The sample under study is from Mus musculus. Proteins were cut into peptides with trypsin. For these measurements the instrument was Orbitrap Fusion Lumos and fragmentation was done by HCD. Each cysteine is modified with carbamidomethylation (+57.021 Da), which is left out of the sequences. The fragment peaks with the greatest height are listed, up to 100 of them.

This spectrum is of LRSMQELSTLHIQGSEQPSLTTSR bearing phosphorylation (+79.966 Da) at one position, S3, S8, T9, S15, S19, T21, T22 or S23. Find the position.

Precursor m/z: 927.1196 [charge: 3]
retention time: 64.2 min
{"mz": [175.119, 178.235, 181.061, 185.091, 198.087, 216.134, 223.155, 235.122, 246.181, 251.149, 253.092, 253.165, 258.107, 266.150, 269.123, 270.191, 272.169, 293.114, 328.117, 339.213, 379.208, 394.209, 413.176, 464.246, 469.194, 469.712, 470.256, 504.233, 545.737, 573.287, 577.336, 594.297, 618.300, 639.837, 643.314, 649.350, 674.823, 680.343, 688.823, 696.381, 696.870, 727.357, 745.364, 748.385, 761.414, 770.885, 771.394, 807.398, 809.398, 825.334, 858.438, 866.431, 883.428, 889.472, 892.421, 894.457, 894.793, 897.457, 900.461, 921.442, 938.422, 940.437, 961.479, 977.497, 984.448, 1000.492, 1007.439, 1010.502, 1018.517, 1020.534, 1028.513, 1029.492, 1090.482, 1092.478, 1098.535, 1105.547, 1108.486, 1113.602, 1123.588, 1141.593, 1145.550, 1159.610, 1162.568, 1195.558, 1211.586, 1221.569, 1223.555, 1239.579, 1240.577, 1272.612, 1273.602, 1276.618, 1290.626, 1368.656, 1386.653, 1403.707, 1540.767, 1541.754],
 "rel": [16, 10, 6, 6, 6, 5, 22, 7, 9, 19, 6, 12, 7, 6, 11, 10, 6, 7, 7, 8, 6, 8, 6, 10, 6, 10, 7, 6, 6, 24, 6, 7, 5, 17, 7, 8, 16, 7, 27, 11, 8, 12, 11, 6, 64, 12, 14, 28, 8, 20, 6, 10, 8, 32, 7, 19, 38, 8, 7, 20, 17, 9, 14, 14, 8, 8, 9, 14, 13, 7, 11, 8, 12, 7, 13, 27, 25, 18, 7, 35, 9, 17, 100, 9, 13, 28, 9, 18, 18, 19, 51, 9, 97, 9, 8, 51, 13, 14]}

Supporting ion data: b7++ at 469.712, b6 at 825.334 and b7 at 938.422. Fit: S3, not S8. The signal assigned to b7++ at 469.712, b6 at 825.334 and b7 at 938.422 is compatible with S3 and not with T9. A fit to y11 at 1162.568, y12 at 1290.626 and y13 at 1403.707 is obtained with S3 and not with S15. LRS(+79.97)MQELSTLHIQGSEQPSLTTSR, with S3 as the site.

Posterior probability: 99%
Annotation: 175.12 y1 | 464.25 y4 | 577.34 y5 | 761.41 y7 | 889.47 y8 | 1018.52 y9 | 1105.55 y10 | 1162.57 y11 | 1290.63 y12 | 1403.71 y13 | 1540.77 y14 | 770.89 y14++ | 270.19 b2 | 825.33 b6 | 938.42 b7 | 469.71 b7++ | 1239.58 b10 | 688.82 b11++ | 745.36 b12++ | 809.40 b13++ | 1145.55 y11-NH3 | 1272.61 y12-H2O | 1273.60 y12-NH3 | 253.17 b2-NH3 | 339.21 b3-H3PO4 | 470.26 b4-H3PO4 | 727.36 b6-H3PO4 | 1007.44 b8-H2O | 1028.51 b9-H3PO4 | 1108.49 b9-H2O | 1141.59 b10-H3PO4 | 1221.57 b10-H2O | 639.84 b11-H3PO4++ | 696.38 b12-H3PO4++ | 1211.59 a10 | 894.46 precursor-H3PO4+++ | 921.44 precursor-NH3+++ | 185.09 PS internal | 223.16 LH-CO internal | 251.15 LH internal | 258.11 QE internal | 379.21 HIQ internal | 894.79 precursor-H3PO4+++ iso1 | 1240.58 b10 iso1